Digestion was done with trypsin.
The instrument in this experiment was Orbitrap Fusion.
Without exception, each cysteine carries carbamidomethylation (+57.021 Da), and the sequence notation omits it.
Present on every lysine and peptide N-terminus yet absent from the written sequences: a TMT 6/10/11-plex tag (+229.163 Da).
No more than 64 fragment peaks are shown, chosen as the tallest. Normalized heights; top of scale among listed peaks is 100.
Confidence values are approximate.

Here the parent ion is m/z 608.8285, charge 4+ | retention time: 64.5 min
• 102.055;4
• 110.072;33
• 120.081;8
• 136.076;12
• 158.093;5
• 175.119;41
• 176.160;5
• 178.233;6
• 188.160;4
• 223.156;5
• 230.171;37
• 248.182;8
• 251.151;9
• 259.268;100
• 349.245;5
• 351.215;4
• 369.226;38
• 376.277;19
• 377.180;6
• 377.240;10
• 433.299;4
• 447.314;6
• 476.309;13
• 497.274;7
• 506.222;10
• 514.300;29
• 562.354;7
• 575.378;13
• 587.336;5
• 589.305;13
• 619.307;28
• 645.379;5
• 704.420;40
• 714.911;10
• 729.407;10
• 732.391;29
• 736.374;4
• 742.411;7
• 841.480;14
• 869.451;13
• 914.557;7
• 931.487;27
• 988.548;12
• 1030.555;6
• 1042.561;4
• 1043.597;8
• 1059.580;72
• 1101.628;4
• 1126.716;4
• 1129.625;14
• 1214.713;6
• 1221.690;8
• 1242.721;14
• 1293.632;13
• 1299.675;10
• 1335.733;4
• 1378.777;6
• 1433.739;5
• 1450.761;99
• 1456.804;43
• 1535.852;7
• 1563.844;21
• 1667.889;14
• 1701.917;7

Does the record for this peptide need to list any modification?
No reportable modification.

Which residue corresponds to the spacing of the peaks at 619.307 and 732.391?
Spacing 113.084 -> leucine or isoleucine (L/I), residue mass 113.084.

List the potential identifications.
1. TEEFQKNDLHLLESDR (high)

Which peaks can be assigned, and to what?
102.055: imm(E) | 110.072: imm(H) | 120.081: imm(F) | 158.093: y1-17 | 175.119: y1 | 230.171: tag ion | 377.180: y3 | 506.222: y4 | 587.336: internal KND | 589.305: b3 | 619.307: y5 | 732.391: y6 | 736.374: b4 | 869.451: y7 | 1221.690: b6 | 1335.733: b7 | 1433.739: b8-17 | 1450.761: b8 | 1535.852: a9 | 1563.844: b9
Further peaks fit a co-eluting peptide: FVVEPLER/2 at m/z 609.36, with 476.309: b2 | 514.300: y4 | 575.378: b3 | 704.420: b4 | 742.411: y6 | 841.480: y7 | 914.557: b6 | 1043.597: b7